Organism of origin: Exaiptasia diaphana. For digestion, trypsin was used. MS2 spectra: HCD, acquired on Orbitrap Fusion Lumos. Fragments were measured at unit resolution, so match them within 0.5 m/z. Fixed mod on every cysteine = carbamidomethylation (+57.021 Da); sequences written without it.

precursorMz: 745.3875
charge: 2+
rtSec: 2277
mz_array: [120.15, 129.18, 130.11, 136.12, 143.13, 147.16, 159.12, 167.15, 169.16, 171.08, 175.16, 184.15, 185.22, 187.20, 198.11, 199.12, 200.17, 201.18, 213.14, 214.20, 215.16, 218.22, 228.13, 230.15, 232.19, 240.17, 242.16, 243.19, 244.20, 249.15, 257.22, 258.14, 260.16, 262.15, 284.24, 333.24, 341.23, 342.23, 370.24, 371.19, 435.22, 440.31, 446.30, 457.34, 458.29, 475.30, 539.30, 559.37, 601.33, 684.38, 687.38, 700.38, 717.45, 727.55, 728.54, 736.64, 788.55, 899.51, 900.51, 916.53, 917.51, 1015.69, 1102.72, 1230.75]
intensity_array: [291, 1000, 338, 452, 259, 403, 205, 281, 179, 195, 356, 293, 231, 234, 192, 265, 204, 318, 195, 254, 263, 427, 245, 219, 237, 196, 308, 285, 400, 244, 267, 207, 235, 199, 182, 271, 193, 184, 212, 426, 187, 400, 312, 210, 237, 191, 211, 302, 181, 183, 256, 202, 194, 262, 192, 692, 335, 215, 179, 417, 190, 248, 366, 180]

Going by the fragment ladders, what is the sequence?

The 2+ precursor at m/z 745.3875 corresponds to a neutral mass of 1488.760 Da.

y ions: C-terminus first, starting mass water plus a proton (19.018):
y1 147.16: +128.14 = K/Q
y2 218.22: +71.06 = A
y3 333.24: +115.02 = D
y4 446.30: +113.06 = L/I
y5 559.37: +113.07 = L/I
y6 687.38: +128.01 = K/Q
y7 788.55: +101.17 = T
y8 916.53: +127.98 = K/Q
y9 1015.69: +99.16 = V
y10 1102.72: +87.03 = S
y11 1230.75: +128.03 = K/Q
Gap from the last y ion to MH+: 259.02 = a gap that may be C(+57.02) + V, or K/Q + M (this step gives no order)

Take a proton (1.007) as the start and read the b series from the N-terminus:
b2 260.16: +259.15 = a gap that may be C(+57.02) + V, or K/Q + M (this step gives no order)
b4 475.30: +215.14 = a gap that may be K/Q + S, or N + T (this step gives no order)

These singly charged ions give only part of the sequence: [gap 259.15](K/Q)SV(K/Q)T(K/Q)LLDA(K/Q). I and L are not distinguished.

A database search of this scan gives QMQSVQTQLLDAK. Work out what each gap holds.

QM accounts for the 259.15 gap (calc. 259.099).
Calculated mass 1488.761 Da; observed 1488.760 Da.

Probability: 0.99
Annotated peaks:
- y1, 147.16
- y2, 218.22
- y3, 333.24
- y4, 446.30
- y5, 559.37
- y6, 687.38
- y7, 788.55
- y8, 916.53
- y9, 1015.69
- y10, 1102.72
- y11, 1230.75
- b2, 260.16
- b4, 475.30
- y1-H2O, 129.18
- y2-NH3, 201.18
- y8-NH3, 899.51
- b2-H2O, 242.16
- b3-H2O, 370.24
- b3-NH3, 371.19
- b4-NH3, 458.29
- b6-H2O, 684.38
- a2, 232.19
- p-H2O++, 736.64
- y8 13C, 917.51